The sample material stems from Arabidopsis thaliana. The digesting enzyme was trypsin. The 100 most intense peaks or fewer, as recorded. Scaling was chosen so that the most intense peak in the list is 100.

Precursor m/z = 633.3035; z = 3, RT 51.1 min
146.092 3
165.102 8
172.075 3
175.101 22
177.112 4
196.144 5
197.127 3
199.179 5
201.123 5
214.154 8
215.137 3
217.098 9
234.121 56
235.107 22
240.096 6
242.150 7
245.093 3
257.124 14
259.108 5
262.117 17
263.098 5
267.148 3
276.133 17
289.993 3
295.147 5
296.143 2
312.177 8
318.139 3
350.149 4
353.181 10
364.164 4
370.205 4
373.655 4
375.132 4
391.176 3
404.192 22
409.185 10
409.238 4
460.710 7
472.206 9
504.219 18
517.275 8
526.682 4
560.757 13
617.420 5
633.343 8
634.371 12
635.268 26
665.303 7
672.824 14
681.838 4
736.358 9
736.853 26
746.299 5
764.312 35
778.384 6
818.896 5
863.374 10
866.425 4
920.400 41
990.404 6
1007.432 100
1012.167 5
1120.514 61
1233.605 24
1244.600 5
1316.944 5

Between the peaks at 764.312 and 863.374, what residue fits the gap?
Gap: 99.062 | Match: valine (V) | Residue mass: 99.068

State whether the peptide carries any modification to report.
Yes, as follows: carbamidomethylation on C13.

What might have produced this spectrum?
NFFQQIISGVEYC[+57.0215]HR
Assignment confidence: secure

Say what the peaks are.
internal IS (201.123), internal QI-CO (214.154), a2 (234.121), internal QI (242.150), b2-NH3 (245.093), internal QQ (257.124), b2 (262.117), internal FQ (276.133), y2-NH3 (295.147), y2 (312.177), y4 2+ (318.139), internal QQI (370.205), y5-H2O 2+ (373.655), b3-H2O (391.176), internal FQQ (404.192), b3 (409.185), y7 2+ (460.710), y3 (472.206), y8 2+ (504.219), internal FQQI (517.275), y9 2+ (560.757), y4 (635.268), b5 (665.303), y11-NH3 2+ (672.824), y12-H2O 2+ (736.358), y12-NH3 2+ (736.853), y5-H2O (746.299), y5 (764.312), b6 (778.384), y13 2+ (818.896), y6 (863.374), y7 (920.400), y8-NH3 (990.404), y8 (1007.432), y9 (1120.514), y10 (1233.605)

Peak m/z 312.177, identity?
m/z 312.177 is due to y2, that is, the last 2 residues (HR), charge 1+.